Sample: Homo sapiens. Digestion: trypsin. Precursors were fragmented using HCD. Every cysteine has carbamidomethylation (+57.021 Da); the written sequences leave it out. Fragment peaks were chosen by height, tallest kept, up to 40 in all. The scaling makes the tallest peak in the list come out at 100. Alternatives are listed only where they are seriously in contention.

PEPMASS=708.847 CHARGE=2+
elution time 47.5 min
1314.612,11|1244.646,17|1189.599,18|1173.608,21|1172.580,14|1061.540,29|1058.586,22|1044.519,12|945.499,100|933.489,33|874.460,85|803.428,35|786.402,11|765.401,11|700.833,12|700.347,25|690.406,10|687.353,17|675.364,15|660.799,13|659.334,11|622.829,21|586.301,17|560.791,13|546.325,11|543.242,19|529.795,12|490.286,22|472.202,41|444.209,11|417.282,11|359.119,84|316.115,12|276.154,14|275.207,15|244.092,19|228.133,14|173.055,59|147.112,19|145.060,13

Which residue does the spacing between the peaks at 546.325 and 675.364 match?
Gap: 129.039 | Match: glutamate (E) | Residue mass: 129.043

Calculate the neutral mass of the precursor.
Neutral mass: 1415.679 Da; formula: (m/z − 1.00728) × 2.

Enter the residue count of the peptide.
A total of 13 residues.

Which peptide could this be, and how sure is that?
[Carbamyl]-EADLAAQEEAAKK (confidence 0.90)

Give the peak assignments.
145.06 a(1)
147.11 y(1)
173.06 b(1)
244.09 b(2)
275.21 y(2)
359.12 b(3)
417.28 y(4)
444.21 a(4)
472.20 b(4)
529.80 y(10)^2+
543.24 b(5)
546.33 y(5)
622.83 y(12)^2+
675.36 y(6)
700.35 parent-NH3^2+
786.40 y(7)-NH3
803.43 y(7)
874.46 y(8)
945.50 y(9)
1058.59 y(10)
1173.61 y(11)
1244.65 y(12)

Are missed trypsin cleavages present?
After K12; 1 in total.

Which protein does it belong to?
Large ribosomal subunit protein uL11m (MRPL11, Q9Y3B7), residues 180 to 192.

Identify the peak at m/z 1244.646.
Peak m/z 1244.646 -> y(12): the last 12 residues (ADLAAQEEAAKK), charge 1+.